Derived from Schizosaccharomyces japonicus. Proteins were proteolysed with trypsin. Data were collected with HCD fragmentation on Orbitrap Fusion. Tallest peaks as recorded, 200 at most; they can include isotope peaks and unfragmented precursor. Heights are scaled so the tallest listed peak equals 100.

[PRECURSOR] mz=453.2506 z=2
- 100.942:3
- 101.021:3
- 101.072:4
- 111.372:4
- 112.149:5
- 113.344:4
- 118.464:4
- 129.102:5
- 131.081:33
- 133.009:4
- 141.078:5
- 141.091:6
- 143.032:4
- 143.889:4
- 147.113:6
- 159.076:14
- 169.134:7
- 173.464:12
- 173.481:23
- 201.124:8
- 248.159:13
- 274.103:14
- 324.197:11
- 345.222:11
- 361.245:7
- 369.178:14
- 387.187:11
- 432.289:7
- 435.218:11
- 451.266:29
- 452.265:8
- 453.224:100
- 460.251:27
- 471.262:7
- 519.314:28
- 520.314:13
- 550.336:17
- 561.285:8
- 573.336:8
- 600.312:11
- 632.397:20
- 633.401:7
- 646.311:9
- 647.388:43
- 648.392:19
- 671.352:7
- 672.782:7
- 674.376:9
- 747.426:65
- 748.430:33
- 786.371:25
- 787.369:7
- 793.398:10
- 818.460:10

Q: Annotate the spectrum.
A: 129.102 (y1-18) | 131.081 (a2) | 147.113 (y1) | 159.076 (b2) | 201.124 (internal-LS) | 248.159 (y2) | 274.103 (b3) | 361.245 (y3) | 369.178 (b4-18) | 387.187 (b4) | 519.314 (y5) | 520.314 (y5 iso1) | 632.397 (y6) | 633.401 (y6 iso1) | 747.426 (y7) | 748.430 (y7 iso1) | 818.460 (y8)

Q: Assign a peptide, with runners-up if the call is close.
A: SADLSAITK
Match probability: 99%

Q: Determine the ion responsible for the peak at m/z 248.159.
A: The peak at m/z 248.159 is y2: the last 2 residues (TK), charge 1+.